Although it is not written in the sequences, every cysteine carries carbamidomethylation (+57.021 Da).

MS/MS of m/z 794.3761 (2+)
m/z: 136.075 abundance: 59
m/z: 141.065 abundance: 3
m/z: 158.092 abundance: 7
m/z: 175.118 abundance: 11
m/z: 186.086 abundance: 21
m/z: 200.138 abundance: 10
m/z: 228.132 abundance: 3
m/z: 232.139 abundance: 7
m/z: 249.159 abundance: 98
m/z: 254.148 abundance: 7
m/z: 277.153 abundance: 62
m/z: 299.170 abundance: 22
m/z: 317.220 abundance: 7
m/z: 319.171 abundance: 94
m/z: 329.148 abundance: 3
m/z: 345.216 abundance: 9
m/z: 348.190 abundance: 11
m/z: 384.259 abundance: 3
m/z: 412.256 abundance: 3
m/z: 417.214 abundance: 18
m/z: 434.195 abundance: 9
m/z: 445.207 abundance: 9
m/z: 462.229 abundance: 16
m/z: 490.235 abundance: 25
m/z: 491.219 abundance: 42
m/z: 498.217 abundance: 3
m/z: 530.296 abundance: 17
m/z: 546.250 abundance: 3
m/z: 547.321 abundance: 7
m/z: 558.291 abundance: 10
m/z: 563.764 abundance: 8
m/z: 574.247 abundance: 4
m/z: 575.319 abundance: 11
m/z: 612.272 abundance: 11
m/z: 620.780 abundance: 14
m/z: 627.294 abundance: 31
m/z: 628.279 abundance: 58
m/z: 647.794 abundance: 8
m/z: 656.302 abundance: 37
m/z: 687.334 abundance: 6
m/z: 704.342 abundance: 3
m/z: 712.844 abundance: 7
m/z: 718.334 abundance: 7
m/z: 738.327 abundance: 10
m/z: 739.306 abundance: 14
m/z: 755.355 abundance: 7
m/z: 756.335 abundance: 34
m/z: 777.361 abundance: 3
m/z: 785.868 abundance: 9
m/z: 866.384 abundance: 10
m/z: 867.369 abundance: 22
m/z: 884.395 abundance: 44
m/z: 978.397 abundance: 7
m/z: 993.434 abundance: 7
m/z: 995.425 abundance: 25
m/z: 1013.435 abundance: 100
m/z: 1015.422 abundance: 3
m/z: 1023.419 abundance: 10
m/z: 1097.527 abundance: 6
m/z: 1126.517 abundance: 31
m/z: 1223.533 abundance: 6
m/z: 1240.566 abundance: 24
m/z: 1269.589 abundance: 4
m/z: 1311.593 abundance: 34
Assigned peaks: y1 +R (175.118), y2 +G (232.139), y3 +S (319.171), y4 +N[Deamidated] (434.195), y5 +G (491.219), y6 +H (628.279), y7 +Q (756.335), y8 +Q (884.395), y9 +E (1013.435), y10 +I (1126.517), y10 2+ (563.764), y11 +N (1240.566), y11 2+ (620.780), y12 +A (1311.593), y12 2+ (656.302), y13 2+ +L (712.844), b2 +YL (277.153), b3 +A (348.190), b4 +N (462.229), b5 +I (575.319), b9 (1097.527), b11 +GN[Deamidated] (1269.589), y1-NH3 (158.092), y7-H2O (738.327), y7-NH3 (739.306), y8-H2O (866.384), y8-NH3 (867.369), y9-H2O (995.425), y9-H2O 2+ (498.217), y11-NH3 (1223.533), y11-NH3 2+ (612.272), y12-NH3 2+ (647.794), b4-NH3 (445.207), b5-NH3 (558.291), b6-NH3 (687.334), a2 (249.159), a5 (547.321), p-NH3 2+ (785.868), AN internal (186.086), NI-CO internal (200.138), NI internal (228.132), LAN internal (299.170), LANI internal (412.256), imm Y (136.075)
Likeliest peptide: YLANIEQQHGN[Deamidated]SGR
Probability correct: 0.99
Modified residues: deamidation on N11
Chemical formula: C66H102N22O24
Calculated mass: 1586.7437 Da
Precursor error: -3.8 ppm
Cleavages seen: 13 of 13
Source protein: Nuclear pore complex protein Nup50 (NUP50, Q9UKX7)
Position in protein: 193-206
Species: Homo sapiens
Precursor neutral mass: 1586.738 Da
Residues whose order the peaks leave open: none

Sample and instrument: Sampled organism(s): Homo sapiens. Proteins were proteolysed with trypsin. Dissociation method: HCD.